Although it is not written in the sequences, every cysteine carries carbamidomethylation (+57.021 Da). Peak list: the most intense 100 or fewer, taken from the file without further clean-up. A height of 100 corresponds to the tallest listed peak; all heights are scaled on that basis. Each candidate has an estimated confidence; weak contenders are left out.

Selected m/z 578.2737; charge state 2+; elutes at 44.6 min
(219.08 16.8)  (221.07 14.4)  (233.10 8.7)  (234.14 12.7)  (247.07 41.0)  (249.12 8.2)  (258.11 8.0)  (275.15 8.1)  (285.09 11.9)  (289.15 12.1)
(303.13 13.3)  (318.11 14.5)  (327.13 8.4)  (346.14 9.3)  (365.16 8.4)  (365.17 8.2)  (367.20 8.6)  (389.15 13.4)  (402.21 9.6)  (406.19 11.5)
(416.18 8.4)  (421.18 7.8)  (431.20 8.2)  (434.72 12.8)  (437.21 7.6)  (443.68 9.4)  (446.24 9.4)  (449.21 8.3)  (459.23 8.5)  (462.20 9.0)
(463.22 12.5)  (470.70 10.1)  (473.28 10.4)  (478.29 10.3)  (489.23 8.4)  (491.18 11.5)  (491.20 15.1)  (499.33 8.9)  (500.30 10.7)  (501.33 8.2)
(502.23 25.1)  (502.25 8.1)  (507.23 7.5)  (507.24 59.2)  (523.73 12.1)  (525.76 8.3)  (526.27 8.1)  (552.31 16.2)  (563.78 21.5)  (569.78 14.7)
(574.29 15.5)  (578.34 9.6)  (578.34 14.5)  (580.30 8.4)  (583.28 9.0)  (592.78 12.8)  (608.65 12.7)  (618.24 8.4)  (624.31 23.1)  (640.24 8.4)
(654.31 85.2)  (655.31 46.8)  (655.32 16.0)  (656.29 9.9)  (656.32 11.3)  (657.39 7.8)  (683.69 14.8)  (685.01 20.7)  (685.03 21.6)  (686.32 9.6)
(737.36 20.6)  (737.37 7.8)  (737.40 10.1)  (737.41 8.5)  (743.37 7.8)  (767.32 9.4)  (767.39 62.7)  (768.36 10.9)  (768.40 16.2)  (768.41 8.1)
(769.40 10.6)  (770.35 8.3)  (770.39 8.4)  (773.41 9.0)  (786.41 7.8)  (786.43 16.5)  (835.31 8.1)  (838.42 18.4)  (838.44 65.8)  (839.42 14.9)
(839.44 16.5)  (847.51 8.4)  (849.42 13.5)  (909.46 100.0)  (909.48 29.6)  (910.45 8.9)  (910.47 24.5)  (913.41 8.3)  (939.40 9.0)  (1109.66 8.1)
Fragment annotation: y2 at 234.14 | y4 at 406.19 | y5 at 507.24 | y6 at 654.31 | y7 at 767.39 | y8 at 838.44 | y9 at 909.46 | b2 at 247.07 | b3 at 318.11 | b4 at 389.15 | b5 at 502.23 | y5-H2O at 489.23 | a2 at 219.08 | y6 13C at 655.31 | y7 13C at 768.40 | y7 13C2 at 769.40 | y7 13C3 at 770.39 | y8 13C at 839.44 | y9 13C at 910.47
ID: DMAALFTDGSK
Confidence: secure, 99%
PTMs: none
Formula: C49H78N12O18S
Matched intensity: 41%
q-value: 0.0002
Protein match: Adenylosuccinate lyase (NEF87_003996, A0ABY6HW12)
Observed mass: 1154.533 Da
Residues the ladder does not order: D1-M2, D8-G9, S10-K11

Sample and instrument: Derived from Candidatus Lokiarchaeum ossiferum. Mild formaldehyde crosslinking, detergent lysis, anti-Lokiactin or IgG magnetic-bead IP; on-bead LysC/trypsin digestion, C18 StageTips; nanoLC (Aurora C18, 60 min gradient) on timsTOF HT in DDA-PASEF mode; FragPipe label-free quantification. Conditions of this sample: material: formaldehyde-crosslinked cell lysate; treatment: IgG beads (control); extract: immunoprecipitation, on-bead digest. The peptides result from digestion with trypsin. Spectrometer: timsTOF HT.